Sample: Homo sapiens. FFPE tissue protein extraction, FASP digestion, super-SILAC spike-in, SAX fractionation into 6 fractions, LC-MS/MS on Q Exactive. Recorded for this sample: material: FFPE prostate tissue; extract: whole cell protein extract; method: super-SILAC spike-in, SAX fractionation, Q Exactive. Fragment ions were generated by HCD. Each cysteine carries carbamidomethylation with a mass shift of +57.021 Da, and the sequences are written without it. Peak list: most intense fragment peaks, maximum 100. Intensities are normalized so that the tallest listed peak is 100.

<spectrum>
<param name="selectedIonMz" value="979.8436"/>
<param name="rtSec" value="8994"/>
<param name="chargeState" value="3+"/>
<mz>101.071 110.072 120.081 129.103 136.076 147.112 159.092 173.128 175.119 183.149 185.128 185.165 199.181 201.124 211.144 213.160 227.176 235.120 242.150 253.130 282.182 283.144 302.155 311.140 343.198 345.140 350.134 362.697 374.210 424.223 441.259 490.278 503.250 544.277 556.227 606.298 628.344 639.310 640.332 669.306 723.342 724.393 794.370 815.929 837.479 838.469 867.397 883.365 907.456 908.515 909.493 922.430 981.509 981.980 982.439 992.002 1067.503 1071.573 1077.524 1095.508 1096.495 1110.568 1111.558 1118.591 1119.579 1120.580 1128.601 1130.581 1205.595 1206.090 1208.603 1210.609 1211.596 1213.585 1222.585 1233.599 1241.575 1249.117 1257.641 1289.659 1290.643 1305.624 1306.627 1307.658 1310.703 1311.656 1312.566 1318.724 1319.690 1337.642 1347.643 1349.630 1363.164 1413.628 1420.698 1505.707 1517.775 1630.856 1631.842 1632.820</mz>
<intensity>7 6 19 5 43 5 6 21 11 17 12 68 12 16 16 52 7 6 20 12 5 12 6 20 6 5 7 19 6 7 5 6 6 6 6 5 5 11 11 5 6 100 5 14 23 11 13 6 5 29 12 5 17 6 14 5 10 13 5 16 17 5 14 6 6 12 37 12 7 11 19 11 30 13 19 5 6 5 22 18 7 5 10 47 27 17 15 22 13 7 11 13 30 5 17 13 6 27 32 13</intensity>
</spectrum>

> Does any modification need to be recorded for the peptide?
No modification to report.

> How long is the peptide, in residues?
A total of 27 residues.

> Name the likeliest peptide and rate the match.
1. IVLDSGDGVTHNVPIYEGYALPHAIMR - fairly high, 90%

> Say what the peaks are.
ion	m/z
imm(H)	110.072
imm(Y)	136.076
VT-CO internal	173.128
y1	175.119
PI-CO internal	183.149
AL internal	185.128
a2	185.165
VT internal	201.124
PI internal	211.144
b2	213.160
PH internal	235.120
ALP internal	282.182
YEG internal	350.134
y6 2+	362.697
PIY internal	374.210
y4	490.278
PIYE internal	503.250
y6	724.393
y14 2+	815.929
y7	837.479
y8	908.515
y9	1071.573
y20-H2O 2+	1110.568
y10-NH3	1111.558
y20 2+	1119.579
y10	1128.601
y22 2+	1205.595
y22 2+ iso1	1206.090
b12	1208.603
y23 2+	1249.117
y11	1257.641
b13-H2O	1289.659
b13-NH3	1290.643
y24 2+	1306.627
b13	1307.658
y25 2+	1363.164
y12	1420.698
b15	1517.775
y14	1630.856

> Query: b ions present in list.
b2, b12, b13 and b15.

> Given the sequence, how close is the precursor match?
The mass error is +8.0 ppm, as the calculated m/z is 979.8358.